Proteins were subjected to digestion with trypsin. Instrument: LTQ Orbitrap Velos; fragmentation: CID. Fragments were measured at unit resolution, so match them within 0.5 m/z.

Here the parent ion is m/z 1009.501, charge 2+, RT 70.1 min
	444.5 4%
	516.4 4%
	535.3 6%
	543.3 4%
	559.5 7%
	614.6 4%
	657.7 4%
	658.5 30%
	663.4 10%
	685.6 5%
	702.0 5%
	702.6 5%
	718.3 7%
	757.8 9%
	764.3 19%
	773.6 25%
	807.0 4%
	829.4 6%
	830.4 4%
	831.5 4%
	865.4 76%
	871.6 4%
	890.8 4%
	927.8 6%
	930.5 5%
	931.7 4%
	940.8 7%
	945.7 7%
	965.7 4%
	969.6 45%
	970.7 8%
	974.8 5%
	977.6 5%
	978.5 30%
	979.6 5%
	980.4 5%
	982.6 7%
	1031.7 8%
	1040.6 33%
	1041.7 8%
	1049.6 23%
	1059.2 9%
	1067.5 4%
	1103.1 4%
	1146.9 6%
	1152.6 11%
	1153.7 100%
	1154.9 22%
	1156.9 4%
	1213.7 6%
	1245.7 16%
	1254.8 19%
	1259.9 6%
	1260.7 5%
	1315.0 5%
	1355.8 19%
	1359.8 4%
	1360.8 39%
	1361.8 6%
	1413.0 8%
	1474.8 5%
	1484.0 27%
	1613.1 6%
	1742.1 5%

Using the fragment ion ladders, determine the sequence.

For the precursor at m/z 1009.501 in charge state 2+, the neutral mass is 2016.987 Da.

Stepping through the y ions from the C-terminus, beginning from water plus a proton (19.018):
y? 535.3: +516.3 = a gap that this step does not resolve
y? 663.4: +128.1 = a gap that could be Q, or A + G
y? 764.3: +100.9 = T
y? 865.4: +101.1 = T
y? 978.5: +113.1 = L/I
y? 1049.6: +71.1 = A
y? 1245.7: +196.1 = a gap that could be P + V
y? 1360.8: +115.1 = D
Final y -> MH+: 657.2 = a gap that could be A + K(+229.16), after taking off the terminal +229.16

b ladder (N-terminus first), start = proton (1.007):
b? 559.5: +558.5 = a gap that this step does not resolve
b? 658.5: +99.0 = V
b? 773.6: +115.1 = D
b? 969.6: +196.0 = a gap that could be P + V
b? 1040.6: +71.0 = A
b? 1153.7: +113.1 = L/I
b? 1254.8: +101.1 = T
b? 1355.8: +101.0 = T
b? 1413.0: +57.2 = G
b? 1484.0: +71.0 = A
b? 1742.1: +258.1 = a mass that would fit E + E
From the last b ion to the whole peptide (MH+, less water): 257.9 = a mass that would fit E + E

So far the sequence reads {558.5}VD{196.0}ALTTGA{258.1}{257.9}, with masses in place of the unread parts. L stands for leucine or isoleucine, which have the same mass.

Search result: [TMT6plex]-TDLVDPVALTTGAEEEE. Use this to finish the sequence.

558.5 = [TMT6plex]-TDL (calculated 558.322)
196.0 = PV (calculated 196.121)
258.1 = EE (calculated 258.085)
257.9 = EE (calculated 258.085)
Its calculated mass is 2016.994 Da, and the precursor gives 2016.987.

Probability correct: 99%
Explained peaks: 535.3 -> y4; 559.5 -> b3; 658.5 -> b4; 663.4 -> y6; 764.3 -> y7; 773.6 -> b5; 865.4 -> y8; 969.6 -> b7; 970.7 -> b7 isotope; 978.5 -> y9; 979.6 -> y9 isotope; 1040.6 -> b8; 1041.7 -> b8 isotope; 1049.6 -> y10; 1153.7 -> b9; 1154.9 -> b9 isotope; 1245.7 -> y12; 1254.8 -> b10; 1355.8 -> b11; 1360.8 -> y13; 1361.8 -> y13 isotope; 1413.0 -> b12; 1484.0 -> b13; 1742.1 -> b15